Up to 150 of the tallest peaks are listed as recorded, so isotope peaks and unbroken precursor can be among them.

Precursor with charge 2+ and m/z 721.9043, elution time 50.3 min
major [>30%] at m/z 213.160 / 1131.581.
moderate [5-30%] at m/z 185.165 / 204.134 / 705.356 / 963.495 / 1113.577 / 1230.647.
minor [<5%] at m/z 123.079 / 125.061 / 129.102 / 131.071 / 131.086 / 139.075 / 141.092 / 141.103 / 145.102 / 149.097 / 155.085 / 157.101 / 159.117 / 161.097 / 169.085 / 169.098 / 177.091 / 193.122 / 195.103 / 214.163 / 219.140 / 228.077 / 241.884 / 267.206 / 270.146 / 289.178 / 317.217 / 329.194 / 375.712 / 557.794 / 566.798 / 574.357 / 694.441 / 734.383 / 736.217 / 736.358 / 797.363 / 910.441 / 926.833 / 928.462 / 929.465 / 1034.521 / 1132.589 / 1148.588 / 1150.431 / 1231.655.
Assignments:
mz,ion
204.13,y(2)
574.36,y(6)
734.38,y(8)
963.50,y(10)
1034.52,y(11)
1131.58,y(12)
1230.65,y(13)
213.16,b(2)
1113.58,y(12)-H2O
185.17,a(2)
141.10,internal PA-CO
169.10,internal PA
270.15,internal PAT
214.16,b(2) isotope
1132.59,y(12) isotope
1231.66,y(13) isotope
Plausible peptides: {"LVVPATQCGSLIGKG": 0.99}
PTMs: none; Elemental formula: C63H111N17O19S; Monoisotopic mass: 1441.7963 Da; Precursor mass error: -1.6 ppm; Intensity explained: 72%; From protein: Poly(rC)-binding protein 1 (PCBP1, Q15365); Species: Homo sapiens

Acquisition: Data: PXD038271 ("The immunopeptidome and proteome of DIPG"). Organism(s): Homo sapiens. Conditions of this sample: strain: SU-DIPG43; material: cultured cells; health: diffuse intrinsic pontine glioma; medium: tumor stem medium; extract: HLA-A2 peptide pull-down (BB7.2); method: Q Exactive Plus, nanoLC-MS/MS DDA. Undigested sample; no protease applied.